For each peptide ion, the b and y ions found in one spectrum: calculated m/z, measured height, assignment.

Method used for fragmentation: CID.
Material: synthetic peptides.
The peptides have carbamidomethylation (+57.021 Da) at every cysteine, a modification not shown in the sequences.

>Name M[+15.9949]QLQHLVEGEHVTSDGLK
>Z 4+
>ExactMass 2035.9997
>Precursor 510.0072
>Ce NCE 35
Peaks
x=276.101 y=625 <b(2)>, x=317.218 y=1459 <y(3)>
x=327.655 y=1042 <b(5)++>, x=360.200 y=417 <y(7)++>
x=384.197 y=1042 <b(6)++>, x=389.185 y=625 <b(3)>
x=428.730 y=833 <y(8)++>, x=432.245 y=417 <y(4)>
x=433.731 y=625 <b(7)++>, x=440.212 y=2707 <b(11)+++>
x=461.909 y=833 <y(13)+++>, x=473.235 y=1666 <b(12)+++>
x=493.251 y=625 <y(9)++>, x=498.253 y=1666 <b(8)++>
x=517.244 y=208 <b(4)>, x=519.277 y=417 <y(5)>
x=521.762 y=1875 <y(10)++>, x=550.281 y=2500 <y(15)+++>
x=574.270 y=1875 <b(15)+++>, x=586.283 y=4167 <y(11)++>
x=587.976 y=9999 <y(16)+++>, x=591.285 y=417 <b(10)++>
x=593.277 y=417 <b(16)+++>, x=620.325 y=3125 <y(6)>
x=630.972 y=1459 <b(17)+++>, x=635.817 y=4375 <y(12)++>
x=654.303 y=1042 <b(5)>, x=659.814 y=2084 <b(11)++>
x=692.359 y=2291 <y(13)++>, x=719.393 y=1042 <y(7)>
x=760.889 y=1042 <y(14)++>, x=889.412 y=833 <b(16)++>

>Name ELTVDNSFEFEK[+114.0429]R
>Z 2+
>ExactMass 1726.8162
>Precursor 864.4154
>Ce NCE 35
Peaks
x=344.182 y=500 <b(3)>, x=417.257 y=3601 <y(2)>
x=443.250 y=200 <b(4)>, x=528.759 y=500 <y(7)++>
x=546.299 y=3601 <y(3)>, x=558.277 y=600 <b(5)>
x=585.781 y=1000 <y(8)++>, x=643.294 y=1700 <y(9)++>
x=672.320 y=200 <b(6)>, x=693.368 y=9999 <y(4)>
x=743.352 y=6498 <y(11)++>, x=759.352 y=400 <b(7)>
x=777.360 y=100 <b(12)++>, x=799.894 y=700 <y(12)++>
x=822.410 y=5497 <y(5)>, x=906.420 y=200 <b(8)>
x=969.479 y=5000 <y(6)>, x=1035.463 y=500 <b(9)>
x=1056.511 y=4799 <y(7)>, x=1170.554 y=5600 <y(8)>
x=1182.531 y=200 <b(10)>, x=1285.581 y=8500 <y(9)>
x=1311.574 y=500 <b(11)>, x=1384.649 y=1400 <y(10)>
x=1485.697 y=500 <y(11)>, x=1553.712 y=800 <b(12)>

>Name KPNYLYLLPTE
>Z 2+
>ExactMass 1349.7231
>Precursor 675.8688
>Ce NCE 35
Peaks
x=249.108 y=300 <y(2)>, x=346.161 y=4599 <y(3)>
x=459.245 y=800 <y(4)>, x=503.261 y=200 <b(4)>
x=551.818 y=300 <b(9)++>, x=572.329 y=200 <y(5)>
x=602.342 y=400 <b(10)++>, x=616.345 y=300 <b(5)>
x=735.392 y=200 <y(6)>, x=779.409 y=300 <b(6)>
x=892.493 y=1200 <b(7)>, x=1005.577 y=9999 <b(8)>

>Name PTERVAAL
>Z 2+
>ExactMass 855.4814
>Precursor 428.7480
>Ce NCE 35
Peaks
x=132.102 y=1000 <y(1)>, x=199.108 y=1100 <b(2)>
x=203.139 y=1700 <y(2)>, x=242.629 y=400 <b(4)++>
x=274.176 y=200 <y(3)>, x=292.164 y=900 <b(5)++>
x=328.150 y=3601 <b(3)>, x=363.201 y=9999 <b(7)++>
x=373.245 y=400 <y(4)>, x=484.251 y=700 <b(4)>
x=529.346 y=700 <y(5)>, x=583.320 y=1100 <b(5)>
x=654.357 y=3701 <b(6)>, x=658.388 y=3899 <y(6)>
x=725.394 y=4899 <b(7)>, x=759.436 y=2800 <y(7)>

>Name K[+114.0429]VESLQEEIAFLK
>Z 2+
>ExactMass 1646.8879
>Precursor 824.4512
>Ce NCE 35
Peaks
x=260.197 y=500 <y(2)>, x=342.214 y=2500 <b(2)>
x=407.265 y=1500 <y(3)>, x=425.239 y=400 <y(7)++>
x=471.256 y=3200 <b(3)>, x=478.302 y=2500 <y(4)>
x=489.269 y=100 <y(8)++>, x=529.262 y=100 <b(8)++>
x=558.288 y=800 <b(4)>, x=585.804 y=200 <b(9)++>
x=591.386 y=1300 <y(5)>, x=621.322 y=400 <b(10)++>
x=653.848 y=800 <y(11)++>, x=671.372 y=2900 <b(5)>
x=694.856 y=700 <b(11)++>, x=703.382 y=200 <y(12)++>
x=720.429 y=1400 <y(6)>, x=751.398 y=200 <b(12)++>
x=799.431 y=1100 <b(6)>, x=849.472 y=2199 <y(7)>
x=928.473 y=800 <b(7)>, x=977.530 y=3701 <y(8)>
x=1057.516 y=900 <b(8)>, x=1090.614 y=2199 <y(9)>
x=1170.600 y=1700 <b(9)>, x=1177.646 y=6498 <y(10)>
x=1241.637 y=1500 <b(10)>, x=1306.689 y=9999 <y(11)>
x=1388.706 y=1300 <b(11)>, x=1405.757 y=600 <y(12)>
x=1501.790 y=800 <b(12)>

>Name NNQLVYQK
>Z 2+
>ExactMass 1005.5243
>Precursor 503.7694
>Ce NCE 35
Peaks
x=147.113 y=606 <y(1)>, x=229.093 y=1817 <b(2)>
x=269.155 y=303 <y(4)++>, x=275.171 y=1061 <y(2)>
x=357.152 y=2575 <b(3)>, x=389.727 y=454 <y(6)++>
x=438.235 y=9999 <y(3)>, x=446.748 y=2575 <y(7)++>
x=470.236 y=3332 <b(4)>, x=537.303 y=4848 <y(4)>
x=569.304 y=3940 <b(5)>, x=650.387 y=4848 <y(5)>
x=732.367 y=606 <b(6)>, x=778.446 y=3484 <y(6)>
x=860.426 y=1515 <b(7)>

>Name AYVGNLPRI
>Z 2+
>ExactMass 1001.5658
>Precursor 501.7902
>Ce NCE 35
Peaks
x=235.108 y=3300 <b(2)>, x=288.203 y=300 <y(2)>
x=334.176 y=1600 <b(3)>, x=335.206 y=300 <y(6)++>
x=385.256 y=9999 <y(3)>, x=391.198 y=400 <b(4)>
x=436.243 y=700 <b(8)++>, x=466.272 y=400 <y(8)++>
x=612.383 y=1200 <y(5)>, x=618.325 y=1700 <b(6)>
x=669.404 y=6098 <y(6)>, x=768.473 y=5200 <y(7)>
x=871.478 y=200 <b(8)>

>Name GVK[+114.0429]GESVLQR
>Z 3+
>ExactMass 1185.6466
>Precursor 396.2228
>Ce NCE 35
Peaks
x=157.097 y=600 <b(2)>, x=175.119 y=400 <y(1)>
x=200.121 y=100 <b(3)++>, x=208.634 y=1899 <y(3)++>
x=258.169 y=1100 <y(4)++>, x=293.153 y=400 <b(5)++>
x=301.685 y=1000 <y(5)++>, x=303.178 y=3300 <y(2)>
x=336.669 y=600 <b(6)++>, x=386.203 y=2900 <b(7)++>
x=399.235 y=100 <b(3)>, x=416.262 y=9999 <y(3)>
x=442.745 y=1300 <b(8)++>, x=456.257 y=100 <b(4)>
x=506.775 y=1500 <b(9)++>, x=515.786 y=6000 <y(8)++>
x=565.320 y=200 <y(9)++>, x=585.299 y=900 <b(5)>
x=602.362 y=600 <y(5)>, x=672.331 y=1200 <b(6)>
x=771.400 y=800 <b(7)>

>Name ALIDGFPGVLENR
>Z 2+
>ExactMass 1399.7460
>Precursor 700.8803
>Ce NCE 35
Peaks
x=289.162 y=270 <y(2)>, x=298.213 y=270 <b(3)>
x=344.193 y=270 <y(6)++>, x=392.719 y=270 <y(7)++>
x=413.239 y=676 <b(4)>, x=418.204 y=540 <y(3)>
x=466.253 y=135 <y(8)++>, x=470.261 y=405 <b(5)>
x=494.764 y=135 <y(9)++>, x=531.289 y=2027 <y(4)>
x=552.278 y=405 <y(10)++>, x=608.820 y=2973 <y(11)++>
x=617.329 y=4323 <b(6)>, x=630.357 y=676 <y(5)>
x=665.362 y=1892 <y(12)++>, x=687.378 y=1756 <y(6)>
x=714.382 y=405 <b(7)>, x=771.404 y=1487 <b(8)>
x=784.431 y=9999 <y(7)>, x=870.472 y=1621 <b(9)>
x=931.500 y=810 <y(8)>, x=983.556 y=540 <b(10)>
x=988.521 y=2162 <y(9)>, x=1103.548 y=1892 <y(10)>
x=1112.599 y=270 <b(11)>, x=1216.632 y=270 <y(11)>
x=1226.642 y=270 <b(12)>

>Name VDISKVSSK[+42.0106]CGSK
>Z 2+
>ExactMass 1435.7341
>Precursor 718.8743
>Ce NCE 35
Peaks
x=234.145 y=300 <y(2)>, x=291.166 y=500 <y(3)>
x=328.187 y=300 <b(3)>, x=354.671 y=100 <y(6)++>
x=398.187 y=100 <y(7)++>, x=415.219 y=800 <b(4)>
x=451.197 y=1400 <y(4)>, x=493.779 y=200 <b(9)++>
x=511.769 y=1000 <y(9)++>, x=543.314 y=1000 <b(5)>
x=555.285 y=2500 <y(10)++>, x=611.827 y=7001 <y(11)++>
x=621.302 y=1000 <y(5)>, x=642.382 y=3200 <b(6)>
x=645.822 y=100 <b(12)++>, x=669.340 y=2099 <y(12)++>
x=708.334 y=1700 <y(6)>, x=729.414 y=400 <b(7)>
x=795.367 y=9999 <y(7)>, x=816.446 y=300 <b(8)>
x=894.435 y=7699 <y(8)>, x=986.552 y=700 <b(9)>
x=1022.530 y=1899 <y(9)>, x=1109.562 y=1800 <y(10)>
x=1146.582 y=300 <b(10)>, x=1203.604 y=400 <b(11)>
x=1290.636 y=900 <b(12)>

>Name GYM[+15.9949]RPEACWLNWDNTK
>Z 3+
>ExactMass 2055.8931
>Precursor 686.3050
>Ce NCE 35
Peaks
x=248.160 y=100 <y(2)>, x=362.203 y=300 <y(3)>
x=389.180 y=300 <y(6)++>, x=411.184 y=200 <b(7)++>
x=445.722 y=500 <y(7)++>, x=477.230 y=1400 <y(4)>
x=491.199 y=1999 <b(8)++>, x=524.229 y=400 <b(4)>
x=538.762 y=900 <y(8)++>, x=584.239 y=4799 <b(9)++>
x=618.777 y=1100 <y(9)++>, x=621.281 y=400 <b(5)>
x=640.781 y=9999 <b(10)++>, x=654.296 y=1500 <y(10)++>
x=663.310 y=3300 <y(5)>, x=697.803 y=1100 <b(11)++>
x=750.324 y=400 <b(6)>, x=767.343 y=700 <y(12)++>
x=777.353 y=6601 <y(6)>, x=790.842 y=2099 <b(12)++>
x=821.361 y=900 <b(7)>, x=845.394 y=900 <y(13)++>
x=848.356 y=1000 <b(13)++>, x=890.437 y=2300 <y(7)>
x=905.377 y=700 <b(14)++>, x=918.911 y=2199 <y(14)++>
x=955.901 y=500 <b(15)++>, x=981.392 y=1100 <b(8)>
x=1000.443 y=200 <y(15)++>, x=1076.516 y=900 <y(8)>
x=1167.471 y=500 <b(9)>, x=1280.555 y=300 <b(10)>

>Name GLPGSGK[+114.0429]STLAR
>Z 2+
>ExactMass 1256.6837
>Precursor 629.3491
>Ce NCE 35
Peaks
x=544.296 y=9999 <y(10)++>, x=547.320 y=100 <y(5)>
x=846.479 y=200 <y(7)>, x=1087.585 y=100 <y(10)>

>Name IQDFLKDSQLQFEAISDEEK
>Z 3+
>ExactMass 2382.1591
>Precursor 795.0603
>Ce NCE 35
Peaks
x=242.150 y=600 <b(2)>, x=260.616 y=200 <y(4)++>
x=276.155 y=500 <y(2)>, x=357.177 y=600 <b(3)>
x=360.674 y=300 <y(6)++>, x=373.216 y=200 <b(6)++>
x=396.193 y=200 <y(7)++>, x=405.198 y=600 <y(3)>
x=474.245 y=300 <b(8)++>, x=504.245 y=800 <b(4)>
x=520.225 y=2500 <y(4)>, x=534.248 y=1000 <y(9)++>
x=538.275 y=900 <b(9)++>, x=594.817 y=900 <b(10)++>
x=598.278 y=1400 <y(10)++>, x=607.257 y=6899 <y(5)>
x=617.329 y=1500 <b(5)>, x=654.820 y=1300 <y(11)++>
x=658.846 y=3701 <b(11)++>, x=718.849 y=1700 <y(12)++>
x=720.341 y=4099 <y(6)>, x=732.380 y=3601 <b(12)++>
x=745.424 y=1800 <b(6)>, x=762.365 y=1899 <y(13)++>
x=819.878 y=500 <y(14)++>, x=832.420 y=3701 <b(14)++>
x=860.451 y=400 <b(7)>, x=883.926 y=1000 <y(15)++>
x=888.962 y=1200 <b(15)++>, x=920.421 y=4399 <y(8)>
x=932.478 y=1899 <b(16)++>, x=940.468 y=1500 <y(16)++>
x=947.483 y=800 <b(8)>, x=989.991 y=800 <b(17)++>
x=1014.002 y=600 <y(17)++>, x=1054.513 y=1100 <b(18)++>
x=1067.489 y=9999 <y(9)>, x=1071.516 y=8300 <y(18)++>
x=1075.542 y=1899 <b(9)>, x=1119.034 y=900 <b(19)++>
x=1135.545 y=1100 <y(19)++>, x=1188.626 y=1700 <b(10)>
x=1195.548 y=1899 <y(10)>, x=1308.632 y=400 <y(11)>
x=1316.684 y=500 <b(11)>